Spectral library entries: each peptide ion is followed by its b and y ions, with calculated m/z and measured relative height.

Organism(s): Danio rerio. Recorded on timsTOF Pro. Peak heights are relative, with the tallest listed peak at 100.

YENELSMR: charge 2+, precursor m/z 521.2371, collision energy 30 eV
[
749.3610[100] y6
506.2755[49] y4
878.4036[36] y7
393.1915[12] y3
635.3181[11] y5
649.2828[5] b5
306.1594[5] y2
536.1987[4] b4
407.1561[3] b3
293.1132[1] b2
]

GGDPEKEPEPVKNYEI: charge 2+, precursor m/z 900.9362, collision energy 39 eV
[
713.3101[100] b7
991.5095[89] y8
456.1725[76] b5
327.1299[75] b4
584.2675[73] b6
862.4669[73] y7
810.3629[65] b8
939.4054[62] b9
538.2507[52] y4
1135.5266[36] b11
666.3457[35] y5
765.4141[33] y6
424.2078[32] y3
1088.5623[32] y9
]

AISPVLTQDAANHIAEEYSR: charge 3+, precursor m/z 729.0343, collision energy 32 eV
[
752.3448[100] y13²⁺
630.8020[66] y11²⁺
1000.9872[53] y18²⁺
581.3657[49] b6
754.3366[44] y6
425.2143[41] y3
802.8686[41] y14²⁺
859.4106[37] y15²⁺
683.2995[36] y5
502.7434[29] y8²⁺
957.4713[27] y17²⁺
272.1605[26] b3
908.9448[17] y16²⁺
867.4207[13] y7
]

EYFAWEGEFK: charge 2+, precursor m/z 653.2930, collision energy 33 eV
[
866.4043[100] y7
609.2878[88] y5
480.2453[72] y4
795.3672[69] y6
1013.4727[47] y8
293.1132[31] b2
440.1816[29] b3
423.2238[22] y3
294.1812[16] y2
511.2187[13] b4
697.2980[12] b5
826.3406[7] b6
]

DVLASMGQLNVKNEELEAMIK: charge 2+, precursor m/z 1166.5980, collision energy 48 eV
[
462.2745[100] y4
915.4604[45] b9
1128.5718[40] b11
704.4011[35] y6
486.2558[22] b5
399.2238[18] b4
802.3763[18] b8
1029.5034[18] b10
591.3171[16] y5
]

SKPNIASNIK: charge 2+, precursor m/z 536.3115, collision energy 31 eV
[
645.3930[100] y6
374.2398[98] y3
461.2718[96] y4
313.1870[85] b3
856.4887[72] y8
532.3090[52] y5
812.4261[50] b8
759.4359[44] y7
]

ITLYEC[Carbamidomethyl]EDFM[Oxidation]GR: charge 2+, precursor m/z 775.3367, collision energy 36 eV
[
491.2864[100] b4
641.2712[75] y5
379.1758[60] y3
1059.3870[53] y8
620.3290[51] b5
1222.4503[45] y9
930.3444[43] y7
328.2231[40] b3
780.3597[36] b6
215.1390[29] b2
770.3138[26] y6
1171.4976[25] b9
1335.5344[25] y10
526.2442[12] y4
]

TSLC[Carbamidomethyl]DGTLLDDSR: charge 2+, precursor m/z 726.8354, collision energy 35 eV
[
577.2286[100] b5
262.1510[81] y2
302.1711[61] b3
377.1779[49] y3
492.2049[49] y4
819.4207[49] y7
991.4691[46] y9
605.2889[42] y5
718.3730[39] y6
876.4421[39] y8
1151.4998[39] y10
462.2017[15] b4
]

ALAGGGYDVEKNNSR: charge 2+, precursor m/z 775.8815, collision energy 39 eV
[
490.2368[100] y4
846.4428[71] y7
618.3318[49] y5
1366.6345[39] y13
747.3744[35] y6
376.1939[32] y3
427.2299[29] b6
370.2085[26] b5
1181.5546[25] y10
590.2933[23] b7
256.1656[21] b3
1175.5691[20] b12
961.4697[20] y8
933.4312[17] b10
705.3203[17] b8
1295.5974[16] y12
804.3887[15] b9
313.1870[13] b4
1376.6440[12] b14
1238.5760[11] y11
262.1510[5] y2
1124.5331[5] y9
1061.5262[5] b11
]

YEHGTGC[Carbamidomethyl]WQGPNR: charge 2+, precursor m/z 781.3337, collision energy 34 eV
[
430.1721[100] b3
757.3740[87] y6
571.2947[78] y5
1075.4738[72] y9
917.4047[48] y7
386.2146[47] y3
1132.4952[37] y10
487.1936[35] b4
974.4261[35] y8
1269.5542[33] y11
443.2361[32] y4
293.1132[30] b2
289.1619[17] y2
588.2413[17] b5
805.2934[17] b7
645.2627[15] b6
1119.4313[15] b9
]